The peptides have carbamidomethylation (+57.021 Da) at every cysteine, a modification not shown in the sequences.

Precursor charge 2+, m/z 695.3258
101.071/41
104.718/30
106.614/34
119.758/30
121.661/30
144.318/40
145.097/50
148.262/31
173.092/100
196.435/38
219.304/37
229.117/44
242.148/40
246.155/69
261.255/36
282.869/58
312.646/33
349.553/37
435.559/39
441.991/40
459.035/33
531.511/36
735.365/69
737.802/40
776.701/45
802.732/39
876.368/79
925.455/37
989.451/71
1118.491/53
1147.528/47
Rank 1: TAVELEEQEDAR
P(correct): 90%
Next best: nothing close
Mods: none | Molecular formula: C56H92N16O25 | Monoisotopic mass: 1388.6420 Da | Error: -3.5 ppm | Bonds covered: 5 of 11 | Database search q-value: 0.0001 | Source protein: Pre-mRNA-processing factor 6 (PRPF6, A0A671WGW6) | Position in protein: 437-448 | Organism: Sparus aurata | Precursor neutral mass: 1388.637 Da | Order not shown by the fragments: T1-A2, E6-D10, A11-R12
Peak annotations: 101.071 = immonium Q; 145.097 = a2; 173.092 = b2; 246.155 = y2; 876.368 = y7; 989.451 = y8; 1118.491 = y9

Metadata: Sample organism: Sparus aurata. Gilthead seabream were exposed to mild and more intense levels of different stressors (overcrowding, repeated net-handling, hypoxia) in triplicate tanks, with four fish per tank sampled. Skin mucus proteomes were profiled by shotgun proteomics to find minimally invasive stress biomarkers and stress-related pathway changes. Recorded for this sample: material: skin mucus; treatment: hypoxia. Digestion was done with trypsin. Data acquired on Q Exactive.